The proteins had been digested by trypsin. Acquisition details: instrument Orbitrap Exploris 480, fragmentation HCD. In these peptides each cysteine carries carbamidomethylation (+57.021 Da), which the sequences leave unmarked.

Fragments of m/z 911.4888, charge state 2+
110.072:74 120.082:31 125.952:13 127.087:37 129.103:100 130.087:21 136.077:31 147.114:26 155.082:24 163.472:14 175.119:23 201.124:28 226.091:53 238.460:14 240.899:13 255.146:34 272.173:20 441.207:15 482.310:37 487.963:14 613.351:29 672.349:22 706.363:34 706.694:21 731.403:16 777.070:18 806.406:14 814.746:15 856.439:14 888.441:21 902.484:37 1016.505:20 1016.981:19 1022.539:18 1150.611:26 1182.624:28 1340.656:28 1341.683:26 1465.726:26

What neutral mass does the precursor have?
The neutral mass is 1820.963 Da, from (m/z − 1.00728) × 2.

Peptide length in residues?
Residue count: 14.

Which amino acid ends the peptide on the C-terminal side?
Residue: arginine (R).

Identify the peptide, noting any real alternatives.
LSRWEQFYVMPLPR
Certainty: probable

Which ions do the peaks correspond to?
mz,ion
120.082,imm. F
136.077,imm. Y
175.119,y1
201.124,b2
255.146,y2-NH3
272.173,y2
482.310,y4
613.351,y5
672.349,b5
1150.611,y9
1340.656,b10
1465.726,y11

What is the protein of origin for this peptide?
Titin (TTN, A0ABM5EUM0, Pogona vitticeps), residues 34104 to 34117.